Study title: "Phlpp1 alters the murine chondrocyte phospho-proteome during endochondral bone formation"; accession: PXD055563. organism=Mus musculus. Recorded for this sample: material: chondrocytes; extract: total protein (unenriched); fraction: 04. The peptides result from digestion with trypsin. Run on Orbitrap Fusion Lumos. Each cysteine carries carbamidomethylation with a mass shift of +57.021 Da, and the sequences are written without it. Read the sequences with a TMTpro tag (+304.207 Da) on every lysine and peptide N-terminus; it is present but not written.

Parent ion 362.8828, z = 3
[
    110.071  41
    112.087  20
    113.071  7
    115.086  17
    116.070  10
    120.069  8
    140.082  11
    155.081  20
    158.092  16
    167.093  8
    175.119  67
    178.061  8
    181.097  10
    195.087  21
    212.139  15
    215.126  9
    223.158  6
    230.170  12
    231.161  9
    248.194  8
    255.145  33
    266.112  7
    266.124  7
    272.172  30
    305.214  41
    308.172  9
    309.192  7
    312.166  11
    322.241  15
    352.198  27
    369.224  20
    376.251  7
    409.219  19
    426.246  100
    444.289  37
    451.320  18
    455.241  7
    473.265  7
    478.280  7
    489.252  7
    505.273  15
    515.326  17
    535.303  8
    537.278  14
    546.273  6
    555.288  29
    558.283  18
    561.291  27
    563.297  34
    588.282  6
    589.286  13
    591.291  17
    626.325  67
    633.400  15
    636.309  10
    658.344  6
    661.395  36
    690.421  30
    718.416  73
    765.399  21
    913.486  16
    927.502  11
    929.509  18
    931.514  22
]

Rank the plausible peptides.
RAEGPPR [almost certain, 99%]

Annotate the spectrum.
426.25 is y4; 718.42 is b4; 175.12 is y1; 626.33 is y6; 305.21 is cleaved tag; 661.40 is b3; 255.15 is y2-NH3; 272.17 is y2; 690.42 is a4; 555.29 is y5; 352.20 is y3-NH3; 155.08 is internal GP; 112.09 is imm(R-NH3); 369.22 is y3; 409.22 is y4-NH3; 515.33 is b2-NH3; 158.09 is y1-NH3; 633.40 is a3; 537.28 is y5-H2O; 231.16 is b1++

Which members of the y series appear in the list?
y1, y2, y3, y4, y5 and y6.

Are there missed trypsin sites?
1 altogether: after R1.